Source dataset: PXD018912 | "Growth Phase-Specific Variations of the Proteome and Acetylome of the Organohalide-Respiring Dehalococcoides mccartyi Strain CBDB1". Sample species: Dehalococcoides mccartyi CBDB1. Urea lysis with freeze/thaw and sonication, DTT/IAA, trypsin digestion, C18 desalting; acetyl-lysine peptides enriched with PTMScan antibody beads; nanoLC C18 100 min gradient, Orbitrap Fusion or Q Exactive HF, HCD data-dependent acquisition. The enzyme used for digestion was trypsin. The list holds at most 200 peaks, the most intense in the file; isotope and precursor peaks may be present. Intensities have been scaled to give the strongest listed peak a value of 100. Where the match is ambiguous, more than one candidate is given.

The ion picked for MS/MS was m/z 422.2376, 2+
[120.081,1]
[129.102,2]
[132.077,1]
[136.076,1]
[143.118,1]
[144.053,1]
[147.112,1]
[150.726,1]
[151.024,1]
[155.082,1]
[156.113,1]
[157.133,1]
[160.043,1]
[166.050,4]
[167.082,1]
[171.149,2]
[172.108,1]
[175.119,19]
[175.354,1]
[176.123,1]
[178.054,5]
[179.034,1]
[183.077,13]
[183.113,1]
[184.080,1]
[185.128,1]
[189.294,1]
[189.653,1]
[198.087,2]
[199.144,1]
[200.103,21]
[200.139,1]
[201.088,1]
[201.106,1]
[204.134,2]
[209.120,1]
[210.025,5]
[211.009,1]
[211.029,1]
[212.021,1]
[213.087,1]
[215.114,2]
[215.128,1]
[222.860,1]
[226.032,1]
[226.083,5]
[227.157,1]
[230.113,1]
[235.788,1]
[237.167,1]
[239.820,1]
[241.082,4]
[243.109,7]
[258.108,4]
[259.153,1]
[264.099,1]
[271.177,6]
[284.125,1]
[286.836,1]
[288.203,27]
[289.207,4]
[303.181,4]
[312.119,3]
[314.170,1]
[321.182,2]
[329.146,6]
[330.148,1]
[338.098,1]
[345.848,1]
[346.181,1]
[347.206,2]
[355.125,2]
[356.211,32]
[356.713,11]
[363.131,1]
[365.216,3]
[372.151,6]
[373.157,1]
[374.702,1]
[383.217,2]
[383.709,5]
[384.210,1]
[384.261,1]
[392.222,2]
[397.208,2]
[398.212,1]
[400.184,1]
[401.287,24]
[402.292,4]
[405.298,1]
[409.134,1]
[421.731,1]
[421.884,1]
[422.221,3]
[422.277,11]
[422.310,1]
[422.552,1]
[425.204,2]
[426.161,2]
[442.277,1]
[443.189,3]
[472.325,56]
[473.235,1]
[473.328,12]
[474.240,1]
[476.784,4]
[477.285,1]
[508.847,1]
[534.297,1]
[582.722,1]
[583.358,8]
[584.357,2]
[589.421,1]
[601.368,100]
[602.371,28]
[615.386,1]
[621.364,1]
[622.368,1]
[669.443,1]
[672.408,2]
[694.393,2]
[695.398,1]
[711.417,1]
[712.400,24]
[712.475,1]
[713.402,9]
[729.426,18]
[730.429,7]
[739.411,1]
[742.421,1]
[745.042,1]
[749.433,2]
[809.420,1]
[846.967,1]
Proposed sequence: [Carbamyl]-AQEAILR
Certainty: 0.85
Runners-up: -
Mods: carbamylation on the N-terminus; Elemental formula: C35H62N12O12; Calculated mass: 842.4610 Da; Matched intensity: 74%; Backbone bonds with an ion: 6 of 6; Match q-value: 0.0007; Species: Dehalococcoides mccartyi
Ions assigned: 157.133 [internal AI-CO]; 175.119 [y1]; 176.123 [y1 M+1]; 183.077 [internal EA-H2O]; 184.080 [internal EA-H2O M+1]; 185.128 [internal AI]; 201.088 [internal EA]; 215.114 [a2]; 226.083 [b2-NH3]; 230.113 [internal QE-CO]; 243.109 [b2]; 258.108 [internal QE]; 271.177 [y2-NH3]; 288.203 [y2]; 289.207 [y2 M+1]; 314.170 [internal EAI]; 329.146 [internal QEA]; 330.148 [internal QEA M+1]; 355.125 [b3-NH3]; 356.211 [y6-H2O 2+]; 356.713 [y6-H2O 2+ M+1]; 365.216 [y6 2+]; 372.151 [b3]; 373.157 [b3 M+1]; 384.261 [y3-NH3]; 401.287 [y3]; 402.292 [y3 M+1]; 426.161 [b4-NH3]; 443.189 [b4]; 472.325 [y4]; 473.328 [y4 M+1]; 583.358 [y5-H2O]; 584.357 [y5-H2O M+1]; 601.368 [y5]; 602.371 [y5 M+1]; 711.417 [y6-H2O]; 712.400 [y6-NH3]; 713.402 [y6-NH3 M+1]; 729.426 [y6]; 730.429 [y6 M+1]